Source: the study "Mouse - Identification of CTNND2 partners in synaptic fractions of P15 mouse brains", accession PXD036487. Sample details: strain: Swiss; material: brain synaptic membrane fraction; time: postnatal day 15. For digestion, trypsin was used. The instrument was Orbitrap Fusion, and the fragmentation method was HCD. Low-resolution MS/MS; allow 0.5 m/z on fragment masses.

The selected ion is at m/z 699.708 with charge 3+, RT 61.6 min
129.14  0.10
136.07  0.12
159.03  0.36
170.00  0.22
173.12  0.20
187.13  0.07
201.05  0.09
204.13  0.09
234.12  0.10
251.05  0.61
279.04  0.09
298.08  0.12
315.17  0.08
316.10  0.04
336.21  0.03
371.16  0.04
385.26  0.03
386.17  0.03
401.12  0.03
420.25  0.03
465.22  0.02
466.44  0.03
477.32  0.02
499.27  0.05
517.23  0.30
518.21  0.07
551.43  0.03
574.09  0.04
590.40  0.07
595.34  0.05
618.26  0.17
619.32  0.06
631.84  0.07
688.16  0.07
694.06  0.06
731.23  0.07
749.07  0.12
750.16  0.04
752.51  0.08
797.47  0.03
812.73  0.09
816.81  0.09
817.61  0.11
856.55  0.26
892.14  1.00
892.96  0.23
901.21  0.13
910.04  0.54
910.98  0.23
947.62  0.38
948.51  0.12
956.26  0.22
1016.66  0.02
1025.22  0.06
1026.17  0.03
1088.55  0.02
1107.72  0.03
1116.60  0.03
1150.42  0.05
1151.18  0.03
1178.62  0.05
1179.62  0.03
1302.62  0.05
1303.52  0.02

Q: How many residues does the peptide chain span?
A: 18 amino acid residues.

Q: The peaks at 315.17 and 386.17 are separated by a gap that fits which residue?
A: Peak-to-peak difference 71.00; matches alanine (A), residue mass 71.04.

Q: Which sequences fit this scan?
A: WQASQTSEVRESLPILPR (firm)

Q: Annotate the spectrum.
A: 892.14 [y16(2+)], 159.03 [Imm-W], 856.55 [y15(2+)], 956.26 [y17(2+)], 298.08 [b2-17 or y5(2+)], 749.07 [y13(2+)], 812.73 [y14(2+)], 315.17 [b2], 590.40 [y10(2+)], 595.34 [y5], 1302.62 [b11], 386.17 [b3], 385.26 [y3], 1303.52 [b11 M+1]

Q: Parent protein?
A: WD repeat and coiled-coil-containing protein (Wdcp, Q6NV72), residues 100 to 117.

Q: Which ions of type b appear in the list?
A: b2, b3 and b11.

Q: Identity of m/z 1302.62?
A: That's b11 at m/z 1302.62, in other words the first 11 residues (WQASQTSEVRE), charge 1+.